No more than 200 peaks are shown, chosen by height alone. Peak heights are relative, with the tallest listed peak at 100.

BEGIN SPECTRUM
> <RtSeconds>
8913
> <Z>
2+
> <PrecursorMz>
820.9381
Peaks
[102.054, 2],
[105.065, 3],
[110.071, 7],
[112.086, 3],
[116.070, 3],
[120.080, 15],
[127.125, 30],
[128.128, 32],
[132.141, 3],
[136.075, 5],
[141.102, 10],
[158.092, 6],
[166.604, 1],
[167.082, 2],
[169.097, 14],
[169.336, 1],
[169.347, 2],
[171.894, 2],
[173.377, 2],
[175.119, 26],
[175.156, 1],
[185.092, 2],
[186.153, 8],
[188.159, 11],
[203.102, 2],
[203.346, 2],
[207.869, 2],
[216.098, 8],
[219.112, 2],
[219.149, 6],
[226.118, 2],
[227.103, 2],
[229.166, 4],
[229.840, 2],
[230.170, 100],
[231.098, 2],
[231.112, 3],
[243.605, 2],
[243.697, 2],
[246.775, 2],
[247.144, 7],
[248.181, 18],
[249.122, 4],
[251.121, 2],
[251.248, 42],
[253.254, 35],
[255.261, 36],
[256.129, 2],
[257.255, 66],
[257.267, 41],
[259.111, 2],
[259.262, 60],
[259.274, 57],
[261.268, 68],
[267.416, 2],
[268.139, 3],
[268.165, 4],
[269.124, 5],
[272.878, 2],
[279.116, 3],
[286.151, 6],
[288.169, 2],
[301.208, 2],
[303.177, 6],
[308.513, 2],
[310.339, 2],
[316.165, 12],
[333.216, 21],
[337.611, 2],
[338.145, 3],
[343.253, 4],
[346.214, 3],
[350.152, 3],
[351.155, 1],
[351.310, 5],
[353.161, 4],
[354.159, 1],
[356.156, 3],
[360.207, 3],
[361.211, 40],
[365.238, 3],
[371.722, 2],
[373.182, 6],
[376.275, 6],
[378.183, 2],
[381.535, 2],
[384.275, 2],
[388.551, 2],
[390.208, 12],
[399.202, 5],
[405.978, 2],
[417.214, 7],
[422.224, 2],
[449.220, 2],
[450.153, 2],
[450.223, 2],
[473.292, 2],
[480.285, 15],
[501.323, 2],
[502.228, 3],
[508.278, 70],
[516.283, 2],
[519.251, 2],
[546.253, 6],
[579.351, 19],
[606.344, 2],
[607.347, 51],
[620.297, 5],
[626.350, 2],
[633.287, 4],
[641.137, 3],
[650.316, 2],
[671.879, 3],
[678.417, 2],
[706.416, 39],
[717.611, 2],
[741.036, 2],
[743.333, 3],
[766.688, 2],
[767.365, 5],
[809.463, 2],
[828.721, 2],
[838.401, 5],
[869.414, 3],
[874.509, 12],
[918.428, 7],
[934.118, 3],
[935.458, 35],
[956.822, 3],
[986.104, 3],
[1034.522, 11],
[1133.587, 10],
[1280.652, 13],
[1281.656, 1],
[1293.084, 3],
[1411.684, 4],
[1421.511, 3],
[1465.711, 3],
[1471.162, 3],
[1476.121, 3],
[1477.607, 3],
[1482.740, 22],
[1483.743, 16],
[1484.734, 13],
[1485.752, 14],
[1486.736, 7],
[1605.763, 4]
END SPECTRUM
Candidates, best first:
1. [+229.1629]-MFVVPAFTESQR, 0.99
PTMs: a TMT 6/10/11-plex tag on the N-terminus
Elemental formula: C72[13C]4H118N17[15N]O20S
Error: +1.3 ppm
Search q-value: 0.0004
From protein: Phospholipase D3/4 (MGAL_10B074330, A0A8B6CBA6)
Taxon: Mytilus galloprovincialis
Residues whose order the peaks leave open: none
Matched peaks:
175.119  y1
303.177  y2
390.208  y3
519.251  y4
620.297  y5
767.365  y6
838.401  y7
935.458  y8
1034.522  y9
1133.587  y10
1280.652  y11
361.211  b1
508.278  b2
607.347  b3
706.416  b4
874.509  b6
158.092  y1-NH3
286.151  y2-NH3
373.182  y3-NH3
502.228  y4-NH3
918.428  y8-NH3
333.216  a1
480.285  a2
579.351  a3
678.417  a4
268.165  internal-VPA
316.165  internal-PAF
346.214  internal-FVV
417.214  internal-PAFT
546.253  internal-PAFTE
633.287  internal-PAFTES
102.054  imm. E
112.086  imm. R-NH3
120.080  imm. F
230.170  cleaved tag
127.125  tag reporter
128.128  tag reporter
1281.656  y11 13C

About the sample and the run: The sample was taken from Mytilus galloprovincialis. Sample details: material: oocytes; multiplexed conditions: seawater control, DMSO 1.5 M, ethylene glycol 1.5 M, each cryoprotectant with flash freezing or monitored slow freezing; fraction: 8. Digestion protease: trypsin. Acquisition instrument: LTQ Orbitrap Elite.